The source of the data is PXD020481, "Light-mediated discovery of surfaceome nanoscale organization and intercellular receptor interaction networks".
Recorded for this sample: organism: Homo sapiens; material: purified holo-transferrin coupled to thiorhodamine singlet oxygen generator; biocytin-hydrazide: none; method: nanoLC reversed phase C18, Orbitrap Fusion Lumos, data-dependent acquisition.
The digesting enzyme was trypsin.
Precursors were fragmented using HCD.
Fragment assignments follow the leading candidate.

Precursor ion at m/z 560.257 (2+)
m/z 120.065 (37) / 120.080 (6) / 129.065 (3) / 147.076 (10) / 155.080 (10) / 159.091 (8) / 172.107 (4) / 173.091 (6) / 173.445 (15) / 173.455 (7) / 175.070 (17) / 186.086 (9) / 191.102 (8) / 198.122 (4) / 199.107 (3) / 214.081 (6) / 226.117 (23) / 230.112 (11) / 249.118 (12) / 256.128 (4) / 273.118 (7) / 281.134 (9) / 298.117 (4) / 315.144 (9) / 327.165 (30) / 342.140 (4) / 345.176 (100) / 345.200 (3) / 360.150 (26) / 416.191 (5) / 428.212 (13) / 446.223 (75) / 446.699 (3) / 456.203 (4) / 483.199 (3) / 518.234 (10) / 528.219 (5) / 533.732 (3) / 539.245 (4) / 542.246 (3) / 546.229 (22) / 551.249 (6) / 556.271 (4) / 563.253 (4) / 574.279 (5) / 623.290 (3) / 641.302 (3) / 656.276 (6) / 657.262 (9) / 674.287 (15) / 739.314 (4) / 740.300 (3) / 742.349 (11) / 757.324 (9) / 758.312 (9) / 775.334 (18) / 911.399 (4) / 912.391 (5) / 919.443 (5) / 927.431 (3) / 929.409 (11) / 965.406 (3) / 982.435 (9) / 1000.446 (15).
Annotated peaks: 345.18 (y4), 446.22 (y5), 120.07 (y1), 327.17 (y4-18), 360.15 (b4), 226.12 (internal-PGA), 546.23 (b5), 775.33 (b7), 175.07 (b2), 674.29 (b6), 1000.45 (b10), 428.21 (y5-18), 230.11 (y3-18), 742.35 (y7-18), 929.41 (b9), 147.08 (a2), 518.23 (a5), 155.08 (internal-PG), 982.44 (b10-18), 757.32 (b7-18), 758.31 (b7-17), 315.14 (internal-QW), 657.26 (b6-17), 186.09 (internal-GQ), 191.10 (y2), 159.09 (W immonium), 273.12 (internal-SGQ), 214.08 (b3-18), 173.09 (y2-18), 656.28 (b6-18), 551.25 (parent-18^2), 416.19 (internal-WQT), 528.22 (b5-18), 574.28 (y6), 256.13 (internal-TPG), 342.14 (b4-18), 911.40 (b9-18), 556.27 (y6-18), 129.07 (internal-GA), 199.11 (internal-TP), 927.43 (y9-18)
Peptide candidates:
- SSGQWQTPGAT | 0.99
Chemical formula: C47H70N14O18
Explained intensity: 84%
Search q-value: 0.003
Organism: Homo sapiens
Observed mass: 1118.499 Da
Specificity: one end was not made by the enzyme